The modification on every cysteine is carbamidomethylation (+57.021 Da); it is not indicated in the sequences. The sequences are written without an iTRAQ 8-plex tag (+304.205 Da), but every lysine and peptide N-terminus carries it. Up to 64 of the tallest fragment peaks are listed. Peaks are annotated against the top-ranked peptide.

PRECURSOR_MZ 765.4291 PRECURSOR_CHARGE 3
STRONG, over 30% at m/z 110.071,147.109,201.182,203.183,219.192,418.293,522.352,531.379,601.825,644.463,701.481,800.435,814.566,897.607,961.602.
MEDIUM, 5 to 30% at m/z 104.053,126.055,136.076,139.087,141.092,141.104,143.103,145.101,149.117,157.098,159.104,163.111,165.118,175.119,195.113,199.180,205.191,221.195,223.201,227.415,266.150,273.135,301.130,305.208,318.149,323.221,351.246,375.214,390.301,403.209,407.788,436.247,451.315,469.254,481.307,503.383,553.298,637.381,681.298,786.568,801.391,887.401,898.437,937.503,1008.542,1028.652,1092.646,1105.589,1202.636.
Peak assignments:
immonium M	104.05
immonium H	110.07
immonium Y	136.08
PP internal	195.11
PPA internal	266.15
HY-CO internal	273.14
HY internal	301.13
GLM[Oxidation] internal	318.15
a1	390.30
PPAH internal	403.21
b1	418.29
y1	451.32
y5++	469.25
a2	503.38
y2	522.35
b2	531.38
y7++	553.30
y8++	601.83
y3	637.38
b3	644.46
PPAHYD internal	681.30
b4	701.48
a5	786.57
y4	800.44
b5	814.57
b6-CH4SO	897.61
y5	937.50
b6	961.60
y6	1008.54
b7	1092.65
y7	1105.59
y8	1202.64
Putative IDs:
* LILGLM[Oxidation]MPPAHYDAK (confidence 98%)
Calculated monoisotopic mass: 2293.2788 Da | Explained intensity: 64%

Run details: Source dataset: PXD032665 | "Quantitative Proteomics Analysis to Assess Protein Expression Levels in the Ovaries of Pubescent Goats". Organism(s): Capra hircus. Conditions of this sample: strain: Anhui white goat; material: ovary; itraq mix: prepubertal and pubertal ovaries. Digestion was done with trypsin. The instrument in this experiment was Q Exactive HF.